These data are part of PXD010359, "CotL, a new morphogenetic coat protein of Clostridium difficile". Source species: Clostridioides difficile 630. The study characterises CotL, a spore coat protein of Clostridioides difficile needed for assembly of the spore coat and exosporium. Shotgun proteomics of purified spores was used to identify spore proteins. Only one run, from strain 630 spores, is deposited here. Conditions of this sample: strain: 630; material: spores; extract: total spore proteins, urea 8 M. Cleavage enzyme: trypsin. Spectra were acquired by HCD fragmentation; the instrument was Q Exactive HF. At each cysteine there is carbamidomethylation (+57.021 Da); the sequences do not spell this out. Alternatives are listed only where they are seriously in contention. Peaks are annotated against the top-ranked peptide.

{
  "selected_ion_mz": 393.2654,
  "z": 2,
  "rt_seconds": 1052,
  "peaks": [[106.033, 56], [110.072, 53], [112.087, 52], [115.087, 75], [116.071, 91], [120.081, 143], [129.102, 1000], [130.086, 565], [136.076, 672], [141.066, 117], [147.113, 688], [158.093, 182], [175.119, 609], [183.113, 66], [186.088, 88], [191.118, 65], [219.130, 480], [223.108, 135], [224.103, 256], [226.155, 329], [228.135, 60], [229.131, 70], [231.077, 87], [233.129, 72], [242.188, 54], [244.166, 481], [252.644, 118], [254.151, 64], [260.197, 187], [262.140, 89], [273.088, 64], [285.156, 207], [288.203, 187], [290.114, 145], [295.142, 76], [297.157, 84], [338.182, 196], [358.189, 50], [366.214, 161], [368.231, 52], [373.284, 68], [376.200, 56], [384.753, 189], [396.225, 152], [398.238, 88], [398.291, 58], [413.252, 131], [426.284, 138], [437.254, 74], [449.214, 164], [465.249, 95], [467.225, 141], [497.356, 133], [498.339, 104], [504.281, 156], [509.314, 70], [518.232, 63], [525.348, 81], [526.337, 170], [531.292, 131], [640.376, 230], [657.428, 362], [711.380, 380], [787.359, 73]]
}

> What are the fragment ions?
- 147.113: y_1 +K
- 260.197: y_2 +L
- 373.284: y_3 +I
- 657.428: y_6 +GQV
- 413.252: b_4
- 526.337: b_5 +I
- 129.102: y_1-H2O
- 130.086: y_1-NH3
- 242.188: y_2-H2O
- 297.157: b_3-NH3
- 396.225: b_4-NH3
- 509.314: b_5-NH3
- 498.339: a_5
- 384.753: precursor-NH3^2
- 285.156: int(GQV)
- 398.238: int(GQVI)

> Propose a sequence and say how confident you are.
KGQVILK
Match confidence: 98%

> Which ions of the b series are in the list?
b4 and b5.